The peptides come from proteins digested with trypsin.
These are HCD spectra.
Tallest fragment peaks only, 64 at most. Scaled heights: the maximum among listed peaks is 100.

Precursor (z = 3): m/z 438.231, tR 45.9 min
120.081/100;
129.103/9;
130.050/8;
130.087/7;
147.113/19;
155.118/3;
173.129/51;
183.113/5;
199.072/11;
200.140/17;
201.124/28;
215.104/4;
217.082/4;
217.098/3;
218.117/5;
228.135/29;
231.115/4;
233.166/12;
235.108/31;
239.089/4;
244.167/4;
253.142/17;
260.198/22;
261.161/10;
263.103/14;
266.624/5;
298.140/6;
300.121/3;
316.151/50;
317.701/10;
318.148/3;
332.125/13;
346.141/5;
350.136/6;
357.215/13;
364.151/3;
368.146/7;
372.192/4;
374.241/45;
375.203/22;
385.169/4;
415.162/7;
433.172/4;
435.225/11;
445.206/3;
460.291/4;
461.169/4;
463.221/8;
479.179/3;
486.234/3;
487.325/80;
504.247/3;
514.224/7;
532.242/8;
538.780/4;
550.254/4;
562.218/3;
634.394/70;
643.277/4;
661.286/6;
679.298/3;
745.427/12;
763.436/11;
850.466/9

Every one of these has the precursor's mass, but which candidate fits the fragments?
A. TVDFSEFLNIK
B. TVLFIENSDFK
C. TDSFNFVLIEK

Answer: A
In terms of matched b and y ions, the counts are 14 for A, 2 for B and 2 for C.

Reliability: very high
Annotated peaks: Imm-F 120.081, y1-H2O 129.103, y1-NH3 130.087, y1 147.113, a2 173.129, b2-H2O 183.113, internal SE-H2O 199.072, internal LN-CO 200.140, b2 201.124, internal VD 215.104, internal SE 217.082, internal FS-H2O 217.098, internal LN 228.135, internal FL-CO 233.166, internal FS 235.108, y4++ 244.167, y2 260.198, internal FL 261.161, internal DF 263.103, b3-H2O 298.140, b3 316.151, y5++ 317.701, internal DFS-H2O 332.125, internal FSE-H2O 346.141, internal DFS 350.136, y3-NH3 357.215, internal FSE 364.151, y3 374.241, internal FLN 375.203, a4 435.225, b4-H2O 445.206, b4 463.221, internal DFSE 479.179, y4 487.325, internal EFLN 504.247, b5-H2O 532.242, b5 550.254, y5 634.394, b6-H2O 661.286, b6 679.298, y6-H2O 745.427, y6 763.436, y7 850.466